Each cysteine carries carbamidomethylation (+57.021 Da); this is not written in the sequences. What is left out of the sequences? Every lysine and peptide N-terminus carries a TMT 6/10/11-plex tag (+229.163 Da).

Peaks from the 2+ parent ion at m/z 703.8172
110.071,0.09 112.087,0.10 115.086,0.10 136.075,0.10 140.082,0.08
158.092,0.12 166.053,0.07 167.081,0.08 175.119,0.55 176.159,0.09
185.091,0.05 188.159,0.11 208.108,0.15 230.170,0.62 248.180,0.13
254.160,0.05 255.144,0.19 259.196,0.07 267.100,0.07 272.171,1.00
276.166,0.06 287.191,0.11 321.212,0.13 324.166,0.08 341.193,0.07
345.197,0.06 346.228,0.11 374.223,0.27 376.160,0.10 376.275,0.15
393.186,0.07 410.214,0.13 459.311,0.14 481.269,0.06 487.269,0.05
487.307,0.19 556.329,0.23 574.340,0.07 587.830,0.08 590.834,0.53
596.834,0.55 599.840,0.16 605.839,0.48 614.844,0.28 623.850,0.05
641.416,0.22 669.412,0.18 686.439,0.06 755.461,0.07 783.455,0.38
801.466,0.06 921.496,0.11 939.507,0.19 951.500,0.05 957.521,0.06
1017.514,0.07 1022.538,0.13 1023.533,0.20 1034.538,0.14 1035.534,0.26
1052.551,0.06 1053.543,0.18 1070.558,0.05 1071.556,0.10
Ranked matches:
* GSISLNS[Phospho]S[Phospho]PR (favoured, 80%)
* GSIS[Phospho]LNSS[Phospho]PR (outside chance, 20%)
Protein: Mitogen-activated protein kinase kinase kinase 20 (MAP3K20, Q9NYL2) | Residues: 684-693 | Organism: Homo sapiens
Fragment ions (first sequence): R-NH3 immonium (112.087); y1-NH3 (158.092); y1 (175.119); intact tag (230.170); y2-H2O (254.160); y2-NH3 (255.144); a1 (259.196); y2 (272.171); b1 (287.191); y3-H3PO4 (341.193); a2 (346.228); b2 (374.223); a3 (459.311); b3 (487.307); b4-H2O (556.329); b4 (574.340); b5-H2O (669.412); b6-H2O (783.455); b6 (801.466)

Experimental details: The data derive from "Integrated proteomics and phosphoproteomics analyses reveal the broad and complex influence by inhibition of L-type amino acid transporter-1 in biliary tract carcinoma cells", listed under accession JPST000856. Sample origin: Homo sapiens. Conditions of this sample: strain: KKU-100; material: biliary tract cancer cells; extract: IMAC phosphopeptide enrichment. For digestion, trypsin was used. Source instrument: Q Exactive.